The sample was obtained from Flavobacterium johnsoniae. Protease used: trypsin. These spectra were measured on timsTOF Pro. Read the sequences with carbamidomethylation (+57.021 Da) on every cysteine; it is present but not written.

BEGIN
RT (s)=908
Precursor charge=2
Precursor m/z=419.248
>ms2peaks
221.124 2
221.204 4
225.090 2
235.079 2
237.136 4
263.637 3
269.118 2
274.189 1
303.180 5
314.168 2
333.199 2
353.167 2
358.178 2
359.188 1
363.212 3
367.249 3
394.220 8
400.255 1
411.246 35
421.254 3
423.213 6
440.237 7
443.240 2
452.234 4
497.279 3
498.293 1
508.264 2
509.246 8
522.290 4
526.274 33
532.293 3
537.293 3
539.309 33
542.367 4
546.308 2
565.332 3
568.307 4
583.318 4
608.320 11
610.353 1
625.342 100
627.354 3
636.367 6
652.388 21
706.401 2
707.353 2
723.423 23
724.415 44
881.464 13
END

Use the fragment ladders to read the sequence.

Precursor neutral mass is 836.481 Da (m/z 419.248, charge state 2+).

y ladder, starting at 19.018 for water plus a proton, read from the C-terminus:
y2 274.189: +255.171 = a gap consistent with R + V
y3 411.246: +137.057 = H
y4 526.274: +115.028 = D
y5 625.342: +99.068 = V
y6 724.415: +99.073 = V
The gap from the last y ion to the whole peptide (MH+) is 113.07, which corresponds to L/I

That gives LVVDH[255.171 Da]; these steps do not settle the rest. Mass does not tell L from I, so L stands for either.

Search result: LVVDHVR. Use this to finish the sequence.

The gap of 255.171 is VR, calculated 255.170.
The whole peptide comes to 836.487 Da, against 836.481 measured.

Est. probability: 0.99
Interpreted peaks: y2+ +VR = 274.19, y3+ +H = 411.25, y4+ +D = 526.27, y4++ = 263.64, y5+ +V = 625.34, y6+ +V = 724.42, y3-NH3+ = 394.22, y4-H2O+ = 508.26, y4-NH3+ = 509.25, y5-NH3+ = 608.32, y6-H2O+ = 706.40, b5-H2O+ = 546.31, internal HV = 237.14
Probably co-isolated: LALVHQR (2+), giving y2+ = 303.18, y3+ = 440.24, y4+ = 539.31, y5+ = 652.39, y6+ = 723.42